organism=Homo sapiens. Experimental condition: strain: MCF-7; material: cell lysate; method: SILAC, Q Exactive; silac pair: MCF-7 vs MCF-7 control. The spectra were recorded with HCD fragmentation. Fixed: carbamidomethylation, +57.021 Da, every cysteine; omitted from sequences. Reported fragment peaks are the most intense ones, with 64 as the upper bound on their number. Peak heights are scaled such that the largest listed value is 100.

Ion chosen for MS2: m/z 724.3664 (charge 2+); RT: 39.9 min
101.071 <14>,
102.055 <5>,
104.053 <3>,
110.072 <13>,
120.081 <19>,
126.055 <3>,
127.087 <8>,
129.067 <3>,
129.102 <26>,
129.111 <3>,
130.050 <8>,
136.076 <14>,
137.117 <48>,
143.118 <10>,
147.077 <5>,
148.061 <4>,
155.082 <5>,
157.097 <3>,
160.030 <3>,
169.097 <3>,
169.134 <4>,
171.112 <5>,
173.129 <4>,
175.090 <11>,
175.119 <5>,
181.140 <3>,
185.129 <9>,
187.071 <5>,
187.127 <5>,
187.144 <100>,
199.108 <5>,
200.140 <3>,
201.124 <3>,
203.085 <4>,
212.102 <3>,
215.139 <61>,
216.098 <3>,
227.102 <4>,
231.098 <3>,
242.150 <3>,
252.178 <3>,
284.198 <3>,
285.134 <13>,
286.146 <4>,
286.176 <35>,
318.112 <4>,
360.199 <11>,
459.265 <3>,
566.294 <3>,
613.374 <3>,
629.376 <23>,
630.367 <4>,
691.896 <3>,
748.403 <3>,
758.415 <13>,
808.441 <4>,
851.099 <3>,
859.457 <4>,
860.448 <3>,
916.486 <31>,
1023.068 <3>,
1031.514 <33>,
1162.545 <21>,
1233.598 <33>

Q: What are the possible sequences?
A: TIAMDGTEGLVRGQ - 99%

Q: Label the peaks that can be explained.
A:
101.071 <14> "immonium Q",
102.055 <5> "immonium E",
104.053 <3> "immonium M",
110.072 <13> "?",
120.081 <19> "?",
126.055 <3> "?",
127.087 <8> "?",
129.067 <3> "y1-H2O",
129.102 <26> "?",
129.111 <3> "?",
130.050 <8> "y1-NH3",
136.076 <14> "?",
137.117 <48> "?",
143.118 <10> "int. GL-CO",
147.077 <5> "y1",
148.061 <4> "?",
155.082 <5> "?",
157.097 <3> "?",
160.030 <3> "?",
169.097 <3> "?",
169.134 <4> "?",
171.112 <5> "int. GL",
173.129 <4> "?",
175.090 <11> "int. AM-CO",
175.119 <5> "?",
181.140 <3> "?",
185.129 <9> "int. IA",
187.071 <5> "y2-NH3",
187.127 <5> "?",
187.144 <100> "a2",
199.108 <5> "?",
200.140 <3> "?",
201.124 <3> "?",
203.085 <4> "int. AM",
212.102 <3> "?",
215.139 <61> "b2",
216.098 <3> "?",
227.102 <4> "?",
231.098 <3> "int. TE",
242.150 <3> "?",
252.178 <3> "?",
284.198 <3> "?",
285.134 <13> "?",
286.146 <4> "?",
286.176 <35> "b3",
318.112 <4> "int. AMD",
360.199 <11> "y3",
459.265 <3> "y4",
566.294 <3> "?",
613.374 <3> "?",
629.376 <23> "y6",
630.367 <4> "?",
691.896 <3> "?",
748.403 <3> "?",
758.415 <13> "y7",
808.441 <4> "?",
851.099 <3> "?",
859.457 <4> "y8",
860.448 <3> "?",
916.486 <31> "y9",
1023.068 <3> "?",
1031.514 <33> "y10",
1162.545 <21> "y11",
1233.598 <33> "y12"

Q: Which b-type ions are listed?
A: b2 and b3.